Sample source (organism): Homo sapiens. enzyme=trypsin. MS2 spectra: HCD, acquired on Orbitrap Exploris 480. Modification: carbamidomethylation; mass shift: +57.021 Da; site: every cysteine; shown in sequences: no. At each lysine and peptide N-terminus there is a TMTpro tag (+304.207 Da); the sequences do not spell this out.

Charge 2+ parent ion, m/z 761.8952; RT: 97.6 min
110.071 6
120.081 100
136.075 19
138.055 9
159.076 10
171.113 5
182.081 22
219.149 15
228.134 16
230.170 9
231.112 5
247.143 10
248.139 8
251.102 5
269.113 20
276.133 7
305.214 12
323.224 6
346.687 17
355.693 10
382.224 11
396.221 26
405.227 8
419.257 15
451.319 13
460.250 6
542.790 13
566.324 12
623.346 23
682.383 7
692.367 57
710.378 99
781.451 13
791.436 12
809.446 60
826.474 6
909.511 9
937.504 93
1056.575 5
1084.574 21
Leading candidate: NFGSVQFVASY, 0.99
Modifications: only the fixed ones
Elemental formula: C65[13C]7H104N14[15N]2O20
Explained intensity: 82%
Bonds covered: 9 of 10
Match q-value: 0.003
Protein: Lactadherin (MFGE8, Q08431)
Residues: 309-319
Annotation: 120.08 -> imm. F; 136.08 -> imm. Y; 159.08 -> int. AS; 171.11 -> int. VA; 182.08 -> y1; 219.15 -> int. FV-CO; 228.13 -> int. VQ; 247.14 -> int. FV; 248.14 -> int. QF-CO; 251.10 -> y2-H2O; 269.11 -> y2; 276.13 -> int. QF; 305.21 -> whole tag; 419.26 -> b1; 566.32 -> b2; 623.35 -> b3; 682.38 -> a4; 692.37 -> b4-H2O; 710.38 -> b4; 781.45 -> a5; 791.44 -> b5-H2O; 809.45 -> b5; 909.51 -> a6; 937.50 -> b6; 1056.58 -> a7; 1084.57 -> b7